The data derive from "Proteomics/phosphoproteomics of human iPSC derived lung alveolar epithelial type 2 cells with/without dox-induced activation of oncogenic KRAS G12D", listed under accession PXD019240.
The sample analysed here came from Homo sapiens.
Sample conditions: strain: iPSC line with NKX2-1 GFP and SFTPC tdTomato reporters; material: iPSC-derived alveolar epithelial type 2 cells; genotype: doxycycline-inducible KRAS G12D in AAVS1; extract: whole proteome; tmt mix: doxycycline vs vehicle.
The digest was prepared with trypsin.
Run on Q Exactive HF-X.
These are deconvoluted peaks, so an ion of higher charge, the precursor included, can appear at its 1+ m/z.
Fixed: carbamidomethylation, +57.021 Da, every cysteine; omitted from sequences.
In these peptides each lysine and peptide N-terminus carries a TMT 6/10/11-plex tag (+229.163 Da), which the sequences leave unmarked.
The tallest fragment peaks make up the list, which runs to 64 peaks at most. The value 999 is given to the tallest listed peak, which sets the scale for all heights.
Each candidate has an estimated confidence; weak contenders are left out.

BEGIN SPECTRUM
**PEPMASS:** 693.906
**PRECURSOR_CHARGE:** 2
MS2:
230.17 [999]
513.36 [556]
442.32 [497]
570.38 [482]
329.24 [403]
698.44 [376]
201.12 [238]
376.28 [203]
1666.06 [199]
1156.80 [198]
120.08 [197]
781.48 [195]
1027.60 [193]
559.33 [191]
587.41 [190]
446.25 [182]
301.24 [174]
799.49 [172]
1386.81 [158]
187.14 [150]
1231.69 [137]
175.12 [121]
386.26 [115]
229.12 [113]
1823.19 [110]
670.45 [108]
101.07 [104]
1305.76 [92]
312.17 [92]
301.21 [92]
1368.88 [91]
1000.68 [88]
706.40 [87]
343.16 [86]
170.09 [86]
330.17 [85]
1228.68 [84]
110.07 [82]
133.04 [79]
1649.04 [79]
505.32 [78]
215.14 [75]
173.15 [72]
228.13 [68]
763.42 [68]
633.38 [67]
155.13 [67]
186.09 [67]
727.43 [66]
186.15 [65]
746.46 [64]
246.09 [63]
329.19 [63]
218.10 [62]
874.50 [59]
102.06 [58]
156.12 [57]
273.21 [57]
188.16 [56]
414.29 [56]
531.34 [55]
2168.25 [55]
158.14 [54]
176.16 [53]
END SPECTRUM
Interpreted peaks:
y1 +R	175.12
y3 +PG	329.19
b1 +A	301.21
b2 +L	414.29
b5 +ANQ	727.43
b6 +F	874.50
y3-17	312.17
a1	273.21
prec	1386.81
Imm-Q	101.07
Imm-F	120.08
whole tag	230.17
Rank 1: ALANQFLAPGR (good)
Modifications: only the fixed ones | Calculated monoisotopic mass: 1385.7982 Da | Share of listed intensity explained: 22% | Backbone bonds with an ion: 6 of 10 | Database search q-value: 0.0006 | From protein: Vesicle transport protein USE1 (USE1, Q9NZ43) | Position in protein: 84-94 | Species: Homo sapiens | Residues whose order the peaks leave open: A3-Q5, L7-A8, P9-G10